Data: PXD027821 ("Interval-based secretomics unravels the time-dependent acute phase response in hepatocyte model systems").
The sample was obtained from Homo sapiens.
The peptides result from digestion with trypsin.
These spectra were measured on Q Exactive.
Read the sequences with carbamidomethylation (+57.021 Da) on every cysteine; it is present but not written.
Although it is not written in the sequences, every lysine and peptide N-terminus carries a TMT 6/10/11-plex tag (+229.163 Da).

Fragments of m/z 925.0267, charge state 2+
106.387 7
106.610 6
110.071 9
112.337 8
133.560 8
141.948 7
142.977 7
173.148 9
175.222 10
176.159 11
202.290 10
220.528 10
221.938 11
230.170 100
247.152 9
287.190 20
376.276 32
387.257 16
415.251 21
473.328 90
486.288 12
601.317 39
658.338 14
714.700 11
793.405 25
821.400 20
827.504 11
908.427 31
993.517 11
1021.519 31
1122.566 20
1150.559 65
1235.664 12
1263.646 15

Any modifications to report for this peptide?
No modifications to list.

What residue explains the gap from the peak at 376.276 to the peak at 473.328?
Observed 97.052, residue mass 97.053, matched to proline (P).

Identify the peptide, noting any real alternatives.
GQADGYSLEILPK
Confidence in the match: confident

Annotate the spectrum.
376.276 y1 +K; 473.328 y2 +P; 287.190 b1 +G; 415.251 b2 +Q; 486.288 b3 +A; 601.317 b4 +D; 658.338 b5 +G; 821.400 b6 +Y; 908.427 b7 +S; 1021.519 b8 +L; 1150.559 b9 +E; 1263.646 b10 +I; 387.257 a2; 793.405 a6; 993.517 a8; 1122.566 a9; 230.170 tag ion

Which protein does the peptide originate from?
Formin-1 (FMN1, Q68DA7), residues 1199 to 1211.

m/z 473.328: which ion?
The ion at m/z 473.328 is y2, corresponding to the last 2 residues (PK), charge 1+.

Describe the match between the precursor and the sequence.
The theoretical m/z is 925.0272, which gives an error of -0.5 ppm.